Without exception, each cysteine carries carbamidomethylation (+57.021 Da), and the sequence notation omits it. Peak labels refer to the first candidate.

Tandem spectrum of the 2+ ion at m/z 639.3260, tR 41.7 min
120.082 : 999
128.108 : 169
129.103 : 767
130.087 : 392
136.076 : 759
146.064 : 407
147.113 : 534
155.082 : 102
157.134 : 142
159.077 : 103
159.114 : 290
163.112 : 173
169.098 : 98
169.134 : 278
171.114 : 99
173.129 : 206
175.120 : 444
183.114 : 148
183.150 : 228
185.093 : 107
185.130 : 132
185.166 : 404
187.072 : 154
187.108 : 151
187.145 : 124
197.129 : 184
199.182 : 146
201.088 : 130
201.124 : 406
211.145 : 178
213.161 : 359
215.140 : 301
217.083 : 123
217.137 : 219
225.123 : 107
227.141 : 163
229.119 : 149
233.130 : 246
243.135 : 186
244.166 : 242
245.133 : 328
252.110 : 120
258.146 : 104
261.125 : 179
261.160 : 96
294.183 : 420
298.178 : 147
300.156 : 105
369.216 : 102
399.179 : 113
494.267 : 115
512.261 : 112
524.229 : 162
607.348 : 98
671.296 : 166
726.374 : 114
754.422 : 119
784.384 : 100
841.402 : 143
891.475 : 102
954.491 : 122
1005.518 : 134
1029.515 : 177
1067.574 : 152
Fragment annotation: 147.113 (y1), 294.183 (y2), 494.267 (y4), 607.348 (y5), 754.422 (y6), 891.475 (y7), 1005.518 (y8), 524.229 (b4), 671.296 (b5), 784.384 (b6), 129.103 (y1-18), 130.087 (y1-17), 146.064 (a1), 245.133 (a2), 399.179 (internal NHF), 512.261 (internal NHFI), 120.082 (immonium F)
Putative peptide: (+26.02)-M(+15.99)VNHFIAEFK
Assignment confidence: very likely, 85%
Not ruled out: none
PTMs: an acetaldehyde adduct on the N-terminus and oxidation on M1
Precursor mass error: +7.8 ppm
Matched intensity: 36%
Backbone bonds with an ion: 7 of 9
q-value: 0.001
Protein match: Heat shock cognate 71 kDa protein (HSPA8, P11142)
Position in protein: 237-246
Organism: Homo sapiens

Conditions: Source species: Homo sapiens. The sample: strain: HEK293T; material: nuclear extract; genotype: overexpression of HA-tagged ALKBH5; treatment: anti-HA affinity purification (bait HA-ALKBH5); medium: DMEM with 10% fetal bovine serum; extract: anti-HA immunoprecipitate, in-gel. The peptides result from digestion with trypsin. Measured on Q Exactive (HCD).